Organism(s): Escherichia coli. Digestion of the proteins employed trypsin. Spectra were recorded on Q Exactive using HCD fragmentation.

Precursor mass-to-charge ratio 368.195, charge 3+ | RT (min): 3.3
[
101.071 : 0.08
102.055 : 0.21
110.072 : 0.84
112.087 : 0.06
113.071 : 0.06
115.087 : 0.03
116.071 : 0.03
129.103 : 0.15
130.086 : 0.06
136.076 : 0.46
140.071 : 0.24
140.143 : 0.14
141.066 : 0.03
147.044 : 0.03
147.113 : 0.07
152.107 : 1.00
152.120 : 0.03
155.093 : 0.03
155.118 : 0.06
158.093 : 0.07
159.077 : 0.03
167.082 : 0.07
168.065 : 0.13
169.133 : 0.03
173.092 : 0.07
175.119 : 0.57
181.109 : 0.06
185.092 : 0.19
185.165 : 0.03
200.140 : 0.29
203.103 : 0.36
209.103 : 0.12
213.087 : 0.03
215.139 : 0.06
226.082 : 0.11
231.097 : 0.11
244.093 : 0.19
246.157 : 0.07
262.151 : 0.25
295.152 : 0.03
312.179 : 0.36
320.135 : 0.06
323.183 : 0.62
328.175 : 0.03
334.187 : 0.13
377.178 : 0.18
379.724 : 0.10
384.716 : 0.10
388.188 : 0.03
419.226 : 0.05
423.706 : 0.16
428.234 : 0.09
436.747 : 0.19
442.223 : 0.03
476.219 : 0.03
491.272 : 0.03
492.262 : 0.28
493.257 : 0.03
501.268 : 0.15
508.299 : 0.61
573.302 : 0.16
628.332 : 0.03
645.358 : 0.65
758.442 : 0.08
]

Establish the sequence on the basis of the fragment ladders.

Precursor m/z 368.195 at 3+ works out to 1101.563 Da neutral mass.

y series from the C-terminal end, starting value H2O + H+ (19.018):
y1 175.119: +156.101 = R
y2 312.179: +137.060 = H
y? 508.299: +196.120 = a gap (could be P + V, in either order)
y? 645.358: +137.059 = H
y? 758.442: +113.084 = L/I
From the last y ion up to MH+: 344.13 = a gap that this step does not resolve

These singly charged ions give only part of the sequence: (344.13 Da)LH(196.120 Da)HR. L stands for leucine or isoleucine, which have the same mass.

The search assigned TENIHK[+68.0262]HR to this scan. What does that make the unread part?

- TEN: calculated 344.133, observed 344.13
- K[+68.0262]: calculated 196.121, observed 196.120
Its calculated mass is 1101.568 Da, and the precursor gives 1101.563.

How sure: 0.99
Interpreted peaks: 110.072 -> imm H, 645.358 -> y4, 323.183 -> y4^2, 508.299 -> y3, 175.119 -> y1, 312.179 -> y2, 203.103 -> a2, 492.262 -> y7-H2O^2, 102.055 -> imm E, 436.747 -> y6^2, 244.093 -> internal EN, 501.268 -> y7^2, 334.187 -> internal HK[+68.0262], 231.097 -> b2, 226.082 -> internal EN-H2O, 379.724 -> y5^2, 428.234 -> y6-NH3^2, 758.442 -> y5, 158.093 -> y1-NH3, 112.087 -> imm R-NH3, 491.272 -> y3-NH3, 295.152 -> y2-NH3, 213.087 -> b2-H2O, 628.332 -> y4-NH3